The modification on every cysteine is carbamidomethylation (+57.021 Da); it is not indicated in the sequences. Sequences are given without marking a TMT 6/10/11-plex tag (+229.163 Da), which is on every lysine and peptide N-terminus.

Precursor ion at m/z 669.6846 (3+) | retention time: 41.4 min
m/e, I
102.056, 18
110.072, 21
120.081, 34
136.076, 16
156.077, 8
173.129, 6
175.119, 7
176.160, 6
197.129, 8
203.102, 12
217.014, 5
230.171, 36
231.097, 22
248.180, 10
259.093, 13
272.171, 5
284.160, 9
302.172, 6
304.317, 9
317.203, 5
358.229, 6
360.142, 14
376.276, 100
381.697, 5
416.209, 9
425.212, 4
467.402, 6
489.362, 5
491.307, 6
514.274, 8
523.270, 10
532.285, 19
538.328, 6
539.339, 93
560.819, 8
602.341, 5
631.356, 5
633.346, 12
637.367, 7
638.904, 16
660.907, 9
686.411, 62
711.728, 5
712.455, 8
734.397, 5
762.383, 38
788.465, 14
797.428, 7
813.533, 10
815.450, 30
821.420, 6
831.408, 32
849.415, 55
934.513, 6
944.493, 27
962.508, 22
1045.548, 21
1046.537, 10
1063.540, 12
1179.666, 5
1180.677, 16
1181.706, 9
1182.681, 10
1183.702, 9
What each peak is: {"102.056": "imm E", "120.081": "imm F", "136.076": "imm Y", "203.102": "int TE-CO", "230.171": "tag ion", "231.097": "int TE", "259.093": "int EE", "284.160": "int SIT-H2O", "302.172": "int SIT", "358.229": "b1", "360.142": "int TEE", "376.276": "y1", "514.274": "b3-H2O", "523.270": "y6++", "532.285": "b3", "539.339": "y2", "633.346": "b4", "686.411": "y3", "762.383": "b5", "797.428": "y4-H2O", "815.450": "y4", "821.420": "a6", "831.408": "b6-H2O", "849.415": "b6", "944.493": "y5", "962.508": "b7", "1045.548": "y6", "1046.537": "b8-NH3", "1063.540": "b8"}
First choice: QSSTESITEEFYK
Confidence: very strong, 99%
Other possibilities: none in contention
Modifications: only the fixed ones
Chemical formula: C83[13C]8H141N17[15N]2O31
Error: +3.5 ppm
Backbone bonds with an ion: 11 of 12
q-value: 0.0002
Protein match: A-kinase anchor protein SPHKAP (Sphkap, P0C6C0)
Residues: 1165-1177
Taxon: Rattus norvegicus
Observed mass: 2006.032 Da

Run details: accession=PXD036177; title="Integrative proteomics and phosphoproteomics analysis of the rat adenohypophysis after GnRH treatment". The specimen is from Rattus norvegicus. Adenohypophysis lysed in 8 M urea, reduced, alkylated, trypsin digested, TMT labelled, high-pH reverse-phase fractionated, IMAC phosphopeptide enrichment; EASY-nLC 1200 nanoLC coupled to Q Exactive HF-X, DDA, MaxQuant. The sample: material: adenohypophysis; multiplexed conditions: negative control and GnRH (gonadorelin) treated. Digestion protease: trypsin. The data were collected using HCD fragmentation.